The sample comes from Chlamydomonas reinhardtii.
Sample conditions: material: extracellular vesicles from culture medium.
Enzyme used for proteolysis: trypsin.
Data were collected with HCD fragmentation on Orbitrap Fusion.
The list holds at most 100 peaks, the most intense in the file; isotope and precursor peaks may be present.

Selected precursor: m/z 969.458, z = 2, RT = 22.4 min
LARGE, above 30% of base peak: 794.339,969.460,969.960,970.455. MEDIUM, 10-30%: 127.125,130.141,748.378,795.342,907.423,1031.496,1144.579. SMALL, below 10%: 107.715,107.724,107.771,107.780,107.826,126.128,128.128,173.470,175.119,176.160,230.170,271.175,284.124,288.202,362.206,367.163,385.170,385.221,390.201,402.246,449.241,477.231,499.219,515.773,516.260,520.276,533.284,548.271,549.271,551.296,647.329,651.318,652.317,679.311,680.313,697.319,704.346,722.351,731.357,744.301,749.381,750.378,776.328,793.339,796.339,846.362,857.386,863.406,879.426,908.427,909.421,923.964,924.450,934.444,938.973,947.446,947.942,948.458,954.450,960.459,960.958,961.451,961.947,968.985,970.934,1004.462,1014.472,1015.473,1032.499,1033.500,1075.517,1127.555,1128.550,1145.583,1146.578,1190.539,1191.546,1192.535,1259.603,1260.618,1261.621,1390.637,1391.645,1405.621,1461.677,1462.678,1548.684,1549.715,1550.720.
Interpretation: (tmt)-C(cam)SAMDIPADTNMNLR
Confidence: secure, 99%
Modifications: a TMT 6/10/11-plex tag on the N-terminus and carbamidomethylation on C1 | Matched intensity: 93% | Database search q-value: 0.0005
Ions assigned: 175.119 y1, 288.202 y2, 402.246 y3, 533.284 y4, 647.329 y5, 748.378 y6, 863.406 y7, 934.444 y8, 1031.496 y9, 1144.579 y10, 1259.603 y11, 1390.637 y12, 1461.677 y13, 731.357 y13 2+, 390.201 b1, 477.231 b2, 548.271 b3, 679.311 b4, 794.339 b5, 907.423 b6, 1004.462 b7, 1075.517 b8, 1190.539 b9, 1405.621 b11, 271.175 y2-NH3, 385.221 y3-NH3, 1014.472 y9-NH3, 1127.555 y10-NH3, 722.351 y13-H2O 2+, 776.328 b5-H2O, 362.206 a1, 449.241 a2, 520.276 a3, 651.318 a4, 879.426 a6, 960.459 precursor-H2O 2+, 960.958 precursor-NH3 2+, 969.460 precursor 2+, 284.124 internal PAD, 385.170 internal PADT, 230.170 whole tag, 126.128 tag reporter, 127.125 tag reporter, 128.128 tag reporter, 130.141 tag reporter, 549.271 b3 iso1, 680.313 b4 iso1, 749.381 y6 iso1, 750.378 y6 iso2, 795.342 b5 iso1, 796.339 b5 iso2, 908.427 b6 iso1, 961.451 precursor-NH3 2+ iso1, 961.947 precursor-NH3 2+ iso2, 969.960 precursor 2+ iso1, 970.455 precursor 2+ iso2, 1015.473 y9-NH3 iso1, 1032.499 y9 iso1, 1033.500 y9 iso2, 1128.550 y10-NH3 iso1, 1145.583 y10 iso1, 1146.578 y10 iso2, 1191.546 b9 iso1, 1391.645 y12 iso1, 1462.678 y13 iso1